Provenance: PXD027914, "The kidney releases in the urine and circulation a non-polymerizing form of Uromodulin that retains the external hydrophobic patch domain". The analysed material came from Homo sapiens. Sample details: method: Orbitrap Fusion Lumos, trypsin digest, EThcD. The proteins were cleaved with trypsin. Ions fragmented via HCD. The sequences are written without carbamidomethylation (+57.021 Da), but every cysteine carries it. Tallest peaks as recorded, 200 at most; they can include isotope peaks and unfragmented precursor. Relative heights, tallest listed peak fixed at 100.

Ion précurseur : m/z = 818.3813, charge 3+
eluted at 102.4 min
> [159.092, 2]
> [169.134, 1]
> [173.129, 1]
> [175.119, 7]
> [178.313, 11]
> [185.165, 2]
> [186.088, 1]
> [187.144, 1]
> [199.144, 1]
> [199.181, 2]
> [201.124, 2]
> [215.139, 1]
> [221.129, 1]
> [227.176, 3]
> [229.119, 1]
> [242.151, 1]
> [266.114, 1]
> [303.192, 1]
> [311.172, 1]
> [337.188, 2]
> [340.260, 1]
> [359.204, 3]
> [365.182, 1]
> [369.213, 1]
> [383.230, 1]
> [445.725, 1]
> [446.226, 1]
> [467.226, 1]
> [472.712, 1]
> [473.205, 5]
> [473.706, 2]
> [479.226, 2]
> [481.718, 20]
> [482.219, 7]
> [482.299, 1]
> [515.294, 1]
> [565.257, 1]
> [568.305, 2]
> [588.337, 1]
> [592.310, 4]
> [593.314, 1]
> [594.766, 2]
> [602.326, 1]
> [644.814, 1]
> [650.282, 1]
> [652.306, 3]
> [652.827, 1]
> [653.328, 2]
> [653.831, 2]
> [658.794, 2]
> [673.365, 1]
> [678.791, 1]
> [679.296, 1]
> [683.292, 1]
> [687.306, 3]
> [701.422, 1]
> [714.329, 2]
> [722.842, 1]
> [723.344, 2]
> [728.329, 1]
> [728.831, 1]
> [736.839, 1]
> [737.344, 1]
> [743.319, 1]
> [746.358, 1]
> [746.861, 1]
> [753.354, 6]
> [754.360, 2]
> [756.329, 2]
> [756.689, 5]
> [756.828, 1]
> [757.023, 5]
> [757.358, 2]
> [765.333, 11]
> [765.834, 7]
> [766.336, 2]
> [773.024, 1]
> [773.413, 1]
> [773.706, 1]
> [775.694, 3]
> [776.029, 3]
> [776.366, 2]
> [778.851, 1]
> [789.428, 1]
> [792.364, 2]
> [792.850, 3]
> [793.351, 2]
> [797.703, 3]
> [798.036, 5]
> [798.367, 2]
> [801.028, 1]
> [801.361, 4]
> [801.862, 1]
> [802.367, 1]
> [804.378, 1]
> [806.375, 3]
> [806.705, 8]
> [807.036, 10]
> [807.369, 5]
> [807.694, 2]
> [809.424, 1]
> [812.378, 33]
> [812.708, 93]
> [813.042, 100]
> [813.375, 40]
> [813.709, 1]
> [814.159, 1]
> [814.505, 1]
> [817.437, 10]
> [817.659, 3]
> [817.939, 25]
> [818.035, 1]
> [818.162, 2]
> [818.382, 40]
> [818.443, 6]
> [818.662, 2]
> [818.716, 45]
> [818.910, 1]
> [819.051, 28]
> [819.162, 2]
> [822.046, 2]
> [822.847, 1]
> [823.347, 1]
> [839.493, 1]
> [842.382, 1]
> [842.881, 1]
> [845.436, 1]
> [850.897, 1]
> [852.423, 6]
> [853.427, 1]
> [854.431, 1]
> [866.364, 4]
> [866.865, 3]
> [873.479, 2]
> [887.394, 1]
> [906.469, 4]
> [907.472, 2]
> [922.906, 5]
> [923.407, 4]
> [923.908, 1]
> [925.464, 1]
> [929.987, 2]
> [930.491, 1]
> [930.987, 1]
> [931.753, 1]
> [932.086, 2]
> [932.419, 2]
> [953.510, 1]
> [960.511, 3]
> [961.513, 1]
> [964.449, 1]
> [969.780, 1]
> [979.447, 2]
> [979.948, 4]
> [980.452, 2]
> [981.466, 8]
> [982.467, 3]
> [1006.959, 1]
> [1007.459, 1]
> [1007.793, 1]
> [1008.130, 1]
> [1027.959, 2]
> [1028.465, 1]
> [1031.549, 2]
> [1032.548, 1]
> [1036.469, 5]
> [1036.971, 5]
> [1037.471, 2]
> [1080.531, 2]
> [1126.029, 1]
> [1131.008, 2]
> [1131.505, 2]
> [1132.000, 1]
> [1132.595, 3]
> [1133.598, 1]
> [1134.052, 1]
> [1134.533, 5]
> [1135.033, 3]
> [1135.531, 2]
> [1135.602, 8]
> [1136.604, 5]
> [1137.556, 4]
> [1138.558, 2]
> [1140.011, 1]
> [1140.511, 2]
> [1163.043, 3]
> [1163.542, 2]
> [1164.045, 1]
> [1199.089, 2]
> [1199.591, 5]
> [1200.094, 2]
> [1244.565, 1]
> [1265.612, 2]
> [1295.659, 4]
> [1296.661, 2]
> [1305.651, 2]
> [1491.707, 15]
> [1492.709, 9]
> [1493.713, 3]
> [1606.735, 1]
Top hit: QGPVNLLSDPEQGVEVTGQYER with a calcium ion in place of two protons (+37.947 Da); the site is not settled
ID confidence: strong
Competing matches: n/a
Protein's organism: Homo sapiens
Neutral mass: 2452.122 Da
Ion assignments:
173.13,internal LS-CO
175.12,y1
186.09,b2
199.18,internal LL-CO
201.12,internal LS
227.18,internal LL
229.12,internal VE
266.11,b3-NH3
311.17,internal PVN
365.18,b4-NH3
467.23,y3
479.23,b5-NH3
592.31,b6-NH3
593.31,b6-NH3 iso1
652.31,y5
746.36,y13^2+
746.86,y13^2+ iso1
753.35,y6
754.36,y6 iso1
756.69,y20^3+
757.02,y20^3+ iso1
757.36,y20^3+ iso2
775.69,y21^3+
776.03,y21^3+ iso1
776.37,y21^3+ iso2
812.38,precursor-H2O^3+
812.71,precursor-NH3^3+
813.04,precursor-NH3^3+ iso1
813.38,precursor-NH3^3+ iso2
813.71,precursor-NH3^3+ iso3
818.38,precursor^3+
818.72,precursor^3+ iso1
819.05,precursor^3+ iso2
822.85,y14^2+
823.35,y14^2+ iso1
852.42,y7
853.43,y7 iso1
854.43,y7 iso2
866.36,y15^2+
866.87,y15^2+ iso1
922.91,y16^2+
923.41,y16^2+ iso1
923.91,y16^2+ iso2
979.45,y17^2+
979.95,y17^2+ iso1
980.45,y17^2+ iso2
981.47,y8
982.47,y8 iso1
1027.96,y18-NH3^2+
1028.47,y18-NH3^2+ iso1
1036.47,y18^2+
1036.97,y18^2+ iso1
1037.47,y18^2+ iso2
1080.53,y9
1134.53,y20^2+
1135.03,y20^2+ iso1
1135.53,y20^2+ iso2
1137.56,y10
1138.56,y10 iso1
1163.04,y21^2+
1163.54,y21^2+ iso1
1164.05,y21^2+ iso2
1265.61,y11
1491.71,y13
1492.71,y13 iso1
1493.71,y13 iso2